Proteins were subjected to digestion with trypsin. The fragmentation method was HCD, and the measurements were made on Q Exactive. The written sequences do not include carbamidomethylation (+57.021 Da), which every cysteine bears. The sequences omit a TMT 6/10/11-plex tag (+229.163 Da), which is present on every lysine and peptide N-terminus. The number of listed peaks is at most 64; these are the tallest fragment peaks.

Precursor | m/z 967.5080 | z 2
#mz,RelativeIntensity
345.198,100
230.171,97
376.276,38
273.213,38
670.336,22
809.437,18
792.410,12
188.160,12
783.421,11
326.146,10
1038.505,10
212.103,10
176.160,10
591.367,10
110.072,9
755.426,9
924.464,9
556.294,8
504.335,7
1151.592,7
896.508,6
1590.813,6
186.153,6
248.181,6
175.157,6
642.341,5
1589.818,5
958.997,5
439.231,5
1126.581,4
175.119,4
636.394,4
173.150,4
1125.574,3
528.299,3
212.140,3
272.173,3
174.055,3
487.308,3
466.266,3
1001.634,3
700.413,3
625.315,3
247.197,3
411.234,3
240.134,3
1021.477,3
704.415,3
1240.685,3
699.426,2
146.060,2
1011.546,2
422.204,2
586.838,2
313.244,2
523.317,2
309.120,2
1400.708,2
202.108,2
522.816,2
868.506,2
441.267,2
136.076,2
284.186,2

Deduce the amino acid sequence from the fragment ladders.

Precursor neutral mass is 1933.001 Da (m/z 967.5080, charge state 2+).

y fragments, read from the C-terminus, starting with one water and one proton (19.018):
y1 376.276: +357.258 = K(+229.16)
y2 504.335: +128.059 = Q
y3 591.367: +87.032 = S
y ion 809.437: +218.070 = perhaps A + M(+15.99), or M + S (order unknown)
y ion 924.464: +115.027 = D
y ion 1038.505: +114.041 = N
y ion 1151.592: +113.087 = L/I
y ion 1589.818: +438.226 = an unread stretch
From the final y ion to the whole peptide (MH+): 344.19 = D with the terminal +229.16

From a start of one proton (1.007), the b ions read from the N-terminal end:
b1 345.198: +344.191 = D with the terminal +229.16
b3 556.294: +211.096 = perhaps N + P (order unknown)
b4 670.336: +114.042 = N
b5 783.421: +113.085 = L/I
b6 896.508: +113.087 = L/I
b8 1125.574: +229.066 = perhaps D + N (order unknown)

That gives D[211.096]NLLND[218.070]SQK; these steps do not settle the rest. Any L could be I.

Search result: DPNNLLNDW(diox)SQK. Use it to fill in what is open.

- PN: calculated 211.096, observed 211.096
- W(diox): calculated 218.069, observed 218.070
Whole peptide: calculated 1932.995 Da, measured 1933.001.

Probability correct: 90%
What each peak is: internal-PN (212.103); intact tag (230.171); internal-PNN (326.146); b1 (345.198); y1 (376.276); internal-PNNL (439.231); y2-NH3 (487.308); y2 (504.335); a3 (528.299); b3 (556.294); y3 (591.367); a4 (642.341); b4 (670.336); a5 (755.426); b5 (783.421); y4-NH3 (792.410); y4 (809.437); a6 (868.506); b6 (896.508); y5 (924.464); precursor-NH3²⁺ (958.997); y6-NH3 (1021.477); y6 (1038.505); b8 (1125.574); b8 isotope (1126.581); y7 (1151.592); y11 (1589.818); y11 isotope (1590.813)